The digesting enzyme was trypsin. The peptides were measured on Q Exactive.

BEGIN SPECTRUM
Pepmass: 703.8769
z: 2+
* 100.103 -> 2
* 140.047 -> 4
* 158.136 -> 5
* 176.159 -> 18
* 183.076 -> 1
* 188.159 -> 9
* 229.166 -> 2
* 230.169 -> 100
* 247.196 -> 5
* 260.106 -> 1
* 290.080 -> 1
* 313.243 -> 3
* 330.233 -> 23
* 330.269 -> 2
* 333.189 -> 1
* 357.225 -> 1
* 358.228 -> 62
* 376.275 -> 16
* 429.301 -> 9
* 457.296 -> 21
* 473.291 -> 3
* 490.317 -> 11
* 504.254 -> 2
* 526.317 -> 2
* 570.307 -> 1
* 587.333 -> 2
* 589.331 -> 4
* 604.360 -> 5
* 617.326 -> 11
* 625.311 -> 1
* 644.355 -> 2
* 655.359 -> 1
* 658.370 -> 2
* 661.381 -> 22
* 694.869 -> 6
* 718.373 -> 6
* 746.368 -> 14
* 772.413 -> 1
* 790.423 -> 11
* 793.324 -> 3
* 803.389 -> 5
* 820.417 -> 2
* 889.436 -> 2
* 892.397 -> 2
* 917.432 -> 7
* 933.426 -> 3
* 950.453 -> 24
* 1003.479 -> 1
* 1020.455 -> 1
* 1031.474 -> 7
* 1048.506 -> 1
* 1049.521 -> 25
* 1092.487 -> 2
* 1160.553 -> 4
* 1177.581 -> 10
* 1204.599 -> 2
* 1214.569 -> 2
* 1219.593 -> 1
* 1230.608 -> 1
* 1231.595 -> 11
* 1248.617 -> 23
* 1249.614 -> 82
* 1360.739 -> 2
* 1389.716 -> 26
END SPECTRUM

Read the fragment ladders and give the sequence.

Given a precursor m/z of 703.8769 and a charge of 2+, the neutral mass equals 1405.739 Da.

Series: y; read from: C-terminus; start: water plus a proton (19.018):
y1 376.275: +357.257 = K(+229.16)
y2 490.317: +114.042 = N
y3 604.360: +114.043 = N
y4 661.381: +57.021 = G
y5 790.423: +129.042 = E
y6 950.453: +160.030 = C(+57.02)
y7 1049.521: +99.068 = V
Interval from the last y ion to the full peptide (MH+): 357.23 = Q with the terminal +229.16

b series, reading in from the N-terminus, initial value a proton (1.007):
b1 358.228: +357.221 = Q with the terminal +229.16
b2 457.296: +99.068 = V
b3 617.326: +160.030 = C(+57.02)
b4 746.368: +129.042 = E
b5 803.389: +57.021 = G
b6 917.432: +114.043 = N
b7 1031.474: +114.042 = N
From the last b ion to the whole peptide (MH+ - H2O): 357.26 = K(+229.16)

The match is (tmt)-QVC(cam)EGNNK(tmt) (calculated mass 1405.739 Da).

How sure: almost certain
Assignments: 230.169 is whole tag | 260.106 is internal VC(cam) | 290.080 is internal C(cam)E | 330.233 is a1 | 358.228 is b1 | 376.275 is y1 | 429.301 is a2 | 457.296 is b2 | 473.291 is y2-NH3 | 490.317 is y2 | 587.333 is y3-NH3 | 589.331 is a3 | 604.360 is y3 | 617.326 is b3 | 644.355 is y4-NH3 | 661.381 is y4 | 694.869 is precursor-H2O^2+ | 718.373 is a4 | 746.368 is b4 | 772.413 is y5-H2O | 790.423 is y5 | 803.389 is b5 | 889.436 is a6 | 917.432 is b6 | 933.426 is y6-NH3 | 950.453 is y6 | 1003.479 is a7 | 1031.474 is b7 | 1049.521 is y7